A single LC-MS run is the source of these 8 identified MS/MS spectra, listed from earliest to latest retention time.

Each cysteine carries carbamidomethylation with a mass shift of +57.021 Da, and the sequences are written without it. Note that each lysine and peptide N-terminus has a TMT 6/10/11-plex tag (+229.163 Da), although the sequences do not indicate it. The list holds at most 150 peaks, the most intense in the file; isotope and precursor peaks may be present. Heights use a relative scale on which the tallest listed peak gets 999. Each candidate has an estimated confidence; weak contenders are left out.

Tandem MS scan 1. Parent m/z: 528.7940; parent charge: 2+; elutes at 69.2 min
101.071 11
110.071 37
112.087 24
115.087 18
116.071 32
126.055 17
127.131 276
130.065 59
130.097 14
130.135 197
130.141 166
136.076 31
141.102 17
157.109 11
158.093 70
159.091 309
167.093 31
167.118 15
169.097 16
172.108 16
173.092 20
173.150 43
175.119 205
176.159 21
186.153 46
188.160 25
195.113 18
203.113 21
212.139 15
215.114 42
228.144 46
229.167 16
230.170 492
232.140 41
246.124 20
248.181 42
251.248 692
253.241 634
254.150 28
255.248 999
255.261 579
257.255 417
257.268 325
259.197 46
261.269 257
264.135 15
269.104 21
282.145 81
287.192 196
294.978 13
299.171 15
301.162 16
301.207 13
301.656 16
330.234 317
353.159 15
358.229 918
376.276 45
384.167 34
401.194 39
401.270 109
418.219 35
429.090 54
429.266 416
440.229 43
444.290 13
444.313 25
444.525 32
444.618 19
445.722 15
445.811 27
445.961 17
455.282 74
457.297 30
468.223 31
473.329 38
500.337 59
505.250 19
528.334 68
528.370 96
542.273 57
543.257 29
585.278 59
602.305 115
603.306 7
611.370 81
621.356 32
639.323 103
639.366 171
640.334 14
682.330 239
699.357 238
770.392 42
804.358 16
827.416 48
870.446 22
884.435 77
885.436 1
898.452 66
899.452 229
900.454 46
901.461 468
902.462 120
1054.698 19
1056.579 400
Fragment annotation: immonium R-NH3 = 112.087, tag reporter = 127.131, tag reporter = 130.135, tag reporter = 130.141, y1-H2O = 157.109, y1-NH3 = 158.093, immonium W = 159.091, y1 = 175.119, y2-NH3 = 215.114, whole tag = 230.170, y2 = 232.140, a1 = 259.197, PPS-H2O internal = 264.135, PPS internal = 282.145, b1 = 287.192, y5^2 = 301.656, a2 = 330.234, b2 = 358.229, y3-NH3 = 401.194, y3 = 418.219, b3 = 455.282, PPSW internal = 468.223, y4 = 505.250, y5-NH3 = 585.278, y5 = 602.305, y5 M+1 = 603.306, a5 = 611.370, b5-H2O = 621.356, b5 = 639.366, y6-NH3 = 682.330, y6 = 699.357, y7 = 770.392, precursor = 1056.579
Match: GAPPSWGR, firm, 99%

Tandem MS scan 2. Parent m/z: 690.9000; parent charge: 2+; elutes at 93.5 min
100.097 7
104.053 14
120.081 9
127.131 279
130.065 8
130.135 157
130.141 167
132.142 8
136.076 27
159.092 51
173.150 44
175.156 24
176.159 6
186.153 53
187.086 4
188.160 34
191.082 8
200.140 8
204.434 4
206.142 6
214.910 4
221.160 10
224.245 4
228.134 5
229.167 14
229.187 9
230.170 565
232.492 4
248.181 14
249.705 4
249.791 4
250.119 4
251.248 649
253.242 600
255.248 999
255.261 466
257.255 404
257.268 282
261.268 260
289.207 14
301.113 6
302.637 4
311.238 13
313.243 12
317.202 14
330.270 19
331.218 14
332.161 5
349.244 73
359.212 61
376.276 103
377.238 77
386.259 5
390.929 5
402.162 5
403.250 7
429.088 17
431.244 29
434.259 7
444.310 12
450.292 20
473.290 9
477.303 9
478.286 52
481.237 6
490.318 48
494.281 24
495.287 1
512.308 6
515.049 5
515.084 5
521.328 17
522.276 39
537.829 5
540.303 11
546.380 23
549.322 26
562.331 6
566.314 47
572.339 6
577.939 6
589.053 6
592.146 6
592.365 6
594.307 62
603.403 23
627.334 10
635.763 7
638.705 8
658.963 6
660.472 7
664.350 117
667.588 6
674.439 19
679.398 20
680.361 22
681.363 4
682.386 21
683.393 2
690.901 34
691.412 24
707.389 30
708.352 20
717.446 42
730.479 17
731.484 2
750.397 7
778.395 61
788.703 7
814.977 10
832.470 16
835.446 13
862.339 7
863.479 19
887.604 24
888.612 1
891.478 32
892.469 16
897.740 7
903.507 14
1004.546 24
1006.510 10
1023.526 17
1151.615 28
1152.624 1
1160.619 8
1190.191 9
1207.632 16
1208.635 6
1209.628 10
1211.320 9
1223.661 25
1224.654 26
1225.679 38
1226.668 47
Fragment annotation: immonium F = 120.081, tag reporter = 127.131, tag reporter = 130.135, tag reporter = 130.141, whole tag = 230.170, a1 = 349.244, y1 = 376.276, b1 = 377.238, a2 = 450.292, y2-NH3 = 473.290, b2 = 478.286, y2 = 490.318, a3 = 521.328, b3 = 549.322, y3 = 603.403, b4 = 664.350, precursor-NH3^2 = 682.386, precursor^2 = 690.901, y4 = 717.446, a5 = 750.397, b5 = 778.395, y5 = 832.470, a6 = 863.479, b6 = 891.478, y6 = 903.507
Match: FTADNLNK, good, 90%

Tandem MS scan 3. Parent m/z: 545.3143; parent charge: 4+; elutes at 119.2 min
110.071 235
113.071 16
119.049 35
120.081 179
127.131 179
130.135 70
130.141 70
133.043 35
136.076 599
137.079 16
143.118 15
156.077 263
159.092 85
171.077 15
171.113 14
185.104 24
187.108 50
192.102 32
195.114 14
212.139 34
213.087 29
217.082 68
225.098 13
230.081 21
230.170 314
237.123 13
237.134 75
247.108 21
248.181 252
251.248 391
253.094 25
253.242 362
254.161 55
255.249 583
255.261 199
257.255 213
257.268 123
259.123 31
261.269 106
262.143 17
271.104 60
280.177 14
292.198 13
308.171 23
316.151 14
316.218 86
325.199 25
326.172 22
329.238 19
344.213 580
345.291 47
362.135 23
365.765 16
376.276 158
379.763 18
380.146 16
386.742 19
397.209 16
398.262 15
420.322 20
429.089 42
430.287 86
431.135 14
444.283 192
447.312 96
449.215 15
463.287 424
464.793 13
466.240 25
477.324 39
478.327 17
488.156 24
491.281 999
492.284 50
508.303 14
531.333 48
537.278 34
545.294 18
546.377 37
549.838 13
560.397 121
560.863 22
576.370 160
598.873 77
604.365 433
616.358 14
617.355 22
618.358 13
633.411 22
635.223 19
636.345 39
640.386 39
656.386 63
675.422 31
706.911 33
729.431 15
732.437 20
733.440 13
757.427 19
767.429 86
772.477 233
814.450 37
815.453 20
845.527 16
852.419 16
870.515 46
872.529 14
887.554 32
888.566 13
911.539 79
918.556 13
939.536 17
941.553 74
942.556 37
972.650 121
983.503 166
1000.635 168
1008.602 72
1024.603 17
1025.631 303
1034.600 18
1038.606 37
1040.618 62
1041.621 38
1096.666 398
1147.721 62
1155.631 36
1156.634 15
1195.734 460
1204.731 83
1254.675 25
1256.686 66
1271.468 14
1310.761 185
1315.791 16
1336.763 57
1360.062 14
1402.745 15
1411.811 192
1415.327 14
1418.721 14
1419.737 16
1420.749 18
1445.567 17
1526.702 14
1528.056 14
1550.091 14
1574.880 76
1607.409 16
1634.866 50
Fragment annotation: immonium F = 120.081, tag reporter = 127.131, tag reporter = 130.135, tag reporter = 130.141, immonium Y = 136.076, immonium Y M+1 = 137.079, VA-CO internal = 143.118, VA internal = 171.113, PD internal = 213.087, TD internal = 217.082, whole tag = 230.170, PR internal = 254.161, TDV internal = 316.151, a1 = 316.218, APR internal = 325.199, PDL internal = 326.172, b1 = 344.213, YTD-H2O internal = 362.135, y1 = 376.276, YTD internal = 380.146, y5^2 = 386.742, PDLA internal = 397.209, y2-NH3 = 430.287, y2 = 447.312, a2 = 463.287, y6^2 = 464.793, PRPD internal = 466.240, b2 = 491.281, b2 M+1 = 492.284, y3 = 560.397, a3 = 576.370, b3 = 604.365, y4 = 675.422, b4 = 767.429, y5 = 772.477, b6 = 983.503, y7-NH3 = 1008.602, y7 = 1025.631, y8 = 1096.666, y9 = 1195.734, y10 = 1310.761, y11 = 1411.811, y12 = 1574.880
Match: NFIYTDVAPRPDLAK, firm, 99%

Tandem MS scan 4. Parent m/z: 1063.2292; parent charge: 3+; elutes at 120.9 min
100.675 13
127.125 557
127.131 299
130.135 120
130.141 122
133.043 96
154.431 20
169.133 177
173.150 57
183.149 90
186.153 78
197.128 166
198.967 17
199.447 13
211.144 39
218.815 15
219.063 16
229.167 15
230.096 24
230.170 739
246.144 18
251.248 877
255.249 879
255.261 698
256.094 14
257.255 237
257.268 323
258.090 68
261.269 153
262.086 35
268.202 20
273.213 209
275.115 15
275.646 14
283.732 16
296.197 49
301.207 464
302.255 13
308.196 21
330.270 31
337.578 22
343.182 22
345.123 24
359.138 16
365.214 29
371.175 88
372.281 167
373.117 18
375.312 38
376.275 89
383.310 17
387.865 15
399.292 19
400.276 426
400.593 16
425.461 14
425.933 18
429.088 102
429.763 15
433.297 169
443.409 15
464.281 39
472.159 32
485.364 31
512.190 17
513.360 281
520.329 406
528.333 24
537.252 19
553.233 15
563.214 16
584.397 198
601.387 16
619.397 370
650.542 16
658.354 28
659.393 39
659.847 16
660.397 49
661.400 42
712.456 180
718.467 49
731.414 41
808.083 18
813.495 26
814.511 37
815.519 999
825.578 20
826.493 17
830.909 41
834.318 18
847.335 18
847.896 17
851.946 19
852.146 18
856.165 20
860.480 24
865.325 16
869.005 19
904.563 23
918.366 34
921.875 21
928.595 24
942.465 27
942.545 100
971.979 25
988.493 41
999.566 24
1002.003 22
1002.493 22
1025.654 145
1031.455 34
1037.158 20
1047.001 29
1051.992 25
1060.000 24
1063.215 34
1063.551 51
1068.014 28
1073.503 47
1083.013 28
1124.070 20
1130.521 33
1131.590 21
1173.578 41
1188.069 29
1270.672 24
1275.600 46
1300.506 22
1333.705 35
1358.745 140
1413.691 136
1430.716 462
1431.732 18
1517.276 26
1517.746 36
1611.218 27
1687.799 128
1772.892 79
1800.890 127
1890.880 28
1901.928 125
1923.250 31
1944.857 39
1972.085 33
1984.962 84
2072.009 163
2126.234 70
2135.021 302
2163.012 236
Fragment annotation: tag reporter = 127.125, tag reporter = 127.131, tag reporter = 130.135, tag reporter = 130.141, immonium C(cam) = 133.043, PV-CO internal = 169.133, PI-CO internal = 183.149, PV internal = 197.128, PI internal = 211.144, PC-CO internal = 230.096, whole tag = 230.170, PC internal = 258.090, TC internal = 262.086, a1 = 273.213, PVV internal = 296.197, b1 = 301.207, PIP internal = 308.196, TCP internal = 359.138, PCI internal = 371.175, a2 = 372.281, DPC internal = 373.117, y1 = 376.275, b2 = 400.276, y2 = 433.297, a3 = 485.364, b3 = 513.360, y3 = 520.329, b4 = 584.397, y4-H2O = 601.387, y4 = 619.397, b10^2 = 658.354, b5 = 712.456, y5 = 718.467, b6 = 813.495, y6 = 815.519, y7 = 928.595, b15-H2O^2 = 942.465, b7 = 942.545, b8 = 999.566, b16^2 = 1002.003, y8 = 1025.654, b17-NH3^2 = 1073.503, b11-NH3 = 1413.691, b11 = 1430.716, b11 M+1 = 1431.732, b13 = 1687.799, a14 = 1772.892, b14 = 1800.890, b15 = 1901.928, b16-H2O = 1984.962, a17 = 2135.021, b17 = 2163.012
Match: AVLAQTEGCRDPCITTCPIPVVSGK, firm, 99%

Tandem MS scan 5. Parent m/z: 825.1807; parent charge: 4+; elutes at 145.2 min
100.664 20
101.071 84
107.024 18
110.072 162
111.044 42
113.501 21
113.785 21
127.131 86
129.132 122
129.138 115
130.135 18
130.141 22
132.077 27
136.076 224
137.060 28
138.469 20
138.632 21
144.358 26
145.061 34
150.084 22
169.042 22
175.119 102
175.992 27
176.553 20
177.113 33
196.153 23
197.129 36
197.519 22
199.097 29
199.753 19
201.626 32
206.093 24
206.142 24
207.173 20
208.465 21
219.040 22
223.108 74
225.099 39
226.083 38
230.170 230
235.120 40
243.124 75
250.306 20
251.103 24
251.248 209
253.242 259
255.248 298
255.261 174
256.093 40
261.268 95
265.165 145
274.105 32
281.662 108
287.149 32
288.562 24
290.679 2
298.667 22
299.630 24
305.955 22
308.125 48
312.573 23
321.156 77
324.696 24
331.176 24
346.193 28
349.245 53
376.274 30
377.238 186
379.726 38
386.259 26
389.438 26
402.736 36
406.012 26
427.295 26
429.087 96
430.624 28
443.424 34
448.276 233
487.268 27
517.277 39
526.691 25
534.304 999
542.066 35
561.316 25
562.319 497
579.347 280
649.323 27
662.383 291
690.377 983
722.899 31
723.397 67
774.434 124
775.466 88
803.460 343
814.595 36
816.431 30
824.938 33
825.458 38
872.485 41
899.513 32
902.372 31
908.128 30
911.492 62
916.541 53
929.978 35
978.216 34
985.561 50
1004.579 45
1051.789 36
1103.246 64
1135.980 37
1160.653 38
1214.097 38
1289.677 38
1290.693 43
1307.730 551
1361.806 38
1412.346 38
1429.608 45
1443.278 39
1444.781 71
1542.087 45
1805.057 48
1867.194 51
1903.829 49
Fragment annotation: immonium Q = 101.071, immonium H = 110.072, tag reporter = 127.131, tag reporter = 129.132, tag reporter = 129.138, tag reporter = 130.135, tag reporter = 130.141, immonium Y = 136.076, GS internal = 145.061, y1 = 175.119, PV internal = 197.129, SY-CO internal = 223.108, whole tag = 230.170, HP internal = 235.120, SY internal = 251.103, GSE-H2O internal = 256.093, GSE internal = 274.105, SYG internal = 308.125, y2-NH3 = 321.156, a1 = 349.245, b1 = 377.238, b2 = 448.276, y4-NH3 = 517.277, y4 = 534.304, b3 = 562.319, a4 = 662.383, b4 = 690.377, y10^2 = 722.899, PGFKD internal = 774.434, a5 = 775.466, b5 = 803.460, b6-NH3 = 899.513, b6 = 916.541, y14^2 = 929.978, b7-H2O = 985.561, y9-NH3 = 1290.693, y9 = 1307.730, y10 = 1444.781
Match: FANQILSYGSELDADHPGFKDPVYR, firm, 99%

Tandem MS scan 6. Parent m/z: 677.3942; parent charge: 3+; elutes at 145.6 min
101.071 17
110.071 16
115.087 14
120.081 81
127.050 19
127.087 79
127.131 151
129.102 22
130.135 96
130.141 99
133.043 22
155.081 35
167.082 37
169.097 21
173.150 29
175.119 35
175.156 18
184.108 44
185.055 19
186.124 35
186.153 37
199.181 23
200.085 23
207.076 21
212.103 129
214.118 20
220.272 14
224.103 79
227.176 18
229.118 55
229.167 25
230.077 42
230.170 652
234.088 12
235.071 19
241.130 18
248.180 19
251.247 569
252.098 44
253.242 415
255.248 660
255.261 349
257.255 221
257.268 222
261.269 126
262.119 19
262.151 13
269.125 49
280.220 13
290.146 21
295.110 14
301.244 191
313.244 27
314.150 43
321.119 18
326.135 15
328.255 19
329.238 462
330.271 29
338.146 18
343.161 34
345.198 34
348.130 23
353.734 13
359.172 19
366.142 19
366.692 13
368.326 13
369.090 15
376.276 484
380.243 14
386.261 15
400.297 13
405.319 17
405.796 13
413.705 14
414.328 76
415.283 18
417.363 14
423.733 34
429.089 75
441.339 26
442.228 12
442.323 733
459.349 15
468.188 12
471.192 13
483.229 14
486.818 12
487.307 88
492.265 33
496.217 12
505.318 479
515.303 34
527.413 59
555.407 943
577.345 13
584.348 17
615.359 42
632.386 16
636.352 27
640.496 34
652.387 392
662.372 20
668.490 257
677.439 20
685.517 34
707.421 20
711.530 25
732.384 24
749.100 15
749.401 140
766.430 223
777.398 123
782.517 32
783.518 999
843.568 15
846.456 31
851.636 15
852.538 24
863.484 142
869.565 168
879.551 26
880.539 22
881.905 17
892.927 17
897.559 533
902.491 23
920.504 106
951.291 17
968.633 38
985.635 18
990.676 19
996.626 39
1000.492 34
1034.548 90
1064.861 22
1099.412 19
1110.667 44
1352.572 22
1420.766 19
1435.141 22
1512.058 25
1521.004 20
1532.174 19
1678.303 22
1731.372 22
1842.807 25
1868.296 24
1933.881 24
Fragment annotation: immonium F = 120.081, GP-CO internal = 127.087, tag reporter = 127.131, tag reporter = 130.135, tag reporter = 130.141, GP internal = 155.081, PN-CO internal = 184.108, NV-CO internal = 186.124, IL-CO internal = 199.181, PN internal = 212.103, NV internal = 214.118, IL internal = 227.176, LD internal = 229.118, DN internal = 230.077, whole tag = 230.170, NF internal = 262.119, NGP internal = 269.125, a1 = 301.244, b1 = 329.238, LDN internal = 343.161, PNF internal = 359.172, y1 = 376.276, a2 = 414.328, y5-NH3^2 = 423.733, LDNV internal = 442.228, b2 = 442.323, y2-H2O = 487.307, y2 = 505.318, a3 = 527.413, b3 = 555.407, a4 = 640.496, y3 = 652.387, b4 = 668.490, y4-NH3 = 749.401, y4 = 766.430, b5 = 783.518, y5-NH3 = 846.456, y5 = 863.484, a6 = 869.565, b6-H2O = 879.551, b6-NH3 = 880.539, b6 = 897.559, y6-H2O = 902.491, y6 = 920.504, a7 = 968.633, b7 = 996.626, y7 = 1034.548, b8 = 1110.667
Match: VILLDNVNGPNFEK, firm, 99%

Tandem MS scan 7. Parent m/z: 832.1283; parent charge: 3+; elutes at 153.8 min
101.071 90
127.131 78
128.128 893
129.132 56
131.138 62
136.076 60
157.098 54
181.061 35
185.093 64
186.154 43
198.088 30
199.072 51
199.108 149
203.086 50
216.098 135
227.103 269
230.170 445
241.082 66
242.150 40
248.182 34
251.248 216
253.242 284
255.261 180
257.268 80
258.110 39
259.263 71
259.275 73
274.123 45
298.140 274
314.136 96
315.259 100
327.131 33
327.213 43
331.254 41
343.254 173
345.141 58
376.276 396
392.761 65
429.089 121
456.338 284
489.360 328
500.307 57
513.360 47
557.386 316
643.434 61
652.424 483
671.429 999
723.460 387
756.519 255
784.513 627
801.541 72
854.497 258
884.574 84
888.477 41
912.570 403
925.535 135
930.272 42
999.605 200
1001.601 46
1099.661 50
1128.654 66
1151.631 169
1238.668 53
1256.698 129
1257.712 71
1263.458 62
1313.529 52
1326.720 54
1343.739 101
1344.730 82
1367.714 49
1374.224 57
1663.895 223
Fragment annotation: immonium Q = 101.071, tag reporter = 127.131, tag reporter = 128.128, tag reporter = 129.132, tag reporter = 131.138, immonium Y = 136.076, SP-CO internal = 157.098, SP internal = 185.093, TN-H2O internal = 198.088, PE-CO internal = 199.108, AM internal = 203.086, TN internal = 216.098, PE internal = 227.103, whole tag = 230.170, LQ internal = 242.150, QE internal = 258.110, AMA internal = 274.123, PEA internal = 298.140, ESP internal = 314.136, a1 = 315.259, SQE-H2O internal = 327.131, b1 = 343.254, SQE internal = 345.141, y1 = 376.276, b2 = 456.338, y2 = 489.360, b3 = 557.386, a4 = 643.434, y3 = 652.424, b4 = 671.429, y4 = 723.460, a5 = 756.519, b5 = 784.513, y5 = 854.497, a6 = 884.574, b6 = 912.570, y6 = 925.535, b7 = 999.605, y8 = 1151.631, y9 = 1238.668, b9 = 1256.698, b9 M+1 = 1257.712, b10-NH3 = 1326.720, b10 = 1343.739, y10 = 1367.714
Match: LLTNLQSQESPEAMAYLK, firm, 99%

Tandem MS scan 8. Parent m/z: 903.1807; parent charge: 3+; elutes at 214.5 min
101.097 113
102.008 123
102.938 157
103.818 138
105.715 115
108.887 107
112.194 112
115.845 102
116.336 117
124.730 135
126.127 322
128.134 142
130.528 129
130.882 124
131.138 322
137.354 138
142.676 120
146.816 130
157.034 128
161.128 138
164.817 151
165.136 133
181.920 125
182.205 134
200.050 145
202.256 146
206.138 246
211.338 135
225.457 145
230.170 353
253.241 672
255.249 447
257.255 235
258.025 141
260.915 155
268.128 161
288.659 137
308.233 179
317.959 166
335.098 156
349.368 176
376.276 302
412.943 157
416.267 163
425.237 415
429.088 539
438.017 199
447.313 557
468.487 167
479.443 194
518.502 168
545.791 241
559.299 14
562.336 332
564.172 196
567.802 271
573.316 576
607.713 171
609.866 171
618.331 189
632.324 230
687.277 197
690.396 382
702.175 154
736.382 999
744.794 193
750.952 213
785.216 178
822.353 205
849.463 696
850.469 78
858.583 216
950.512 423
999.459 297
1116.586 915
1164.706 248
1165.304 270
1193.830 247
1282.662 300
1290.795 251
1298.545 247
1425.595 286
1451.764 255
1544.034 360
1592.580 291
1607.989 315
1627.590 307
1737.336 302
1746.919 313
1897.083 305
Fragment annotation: tag reporter = 126.127, tag reporter = 128.134, tag reporter = 131.138, whole tag = 230.170, y1 = 376.276, y2 = 447.313, y3 = 562.336, b4 = 573.316, y4 = 690.396, b5 = 736.382, b6 = 849.463, b6 M+1 = 850.469, b7 = 950.512, b12 = 1451.764
Match: QSGAYLTTTEAVLLQLVQDAK, good, 90%

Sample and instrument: Species: Cyprinodon variegatus. Sample conditions: run type: fraction series; material: liver; sex: male; TMT mix: 5 ethinyl estradiol 100 ng/L pools and 5 solvent control (DMSO) pools; time: 7 days exposure. The digesting enzyme was trypsin. The instrument in this experiment was LTQ Orbitrap Elite.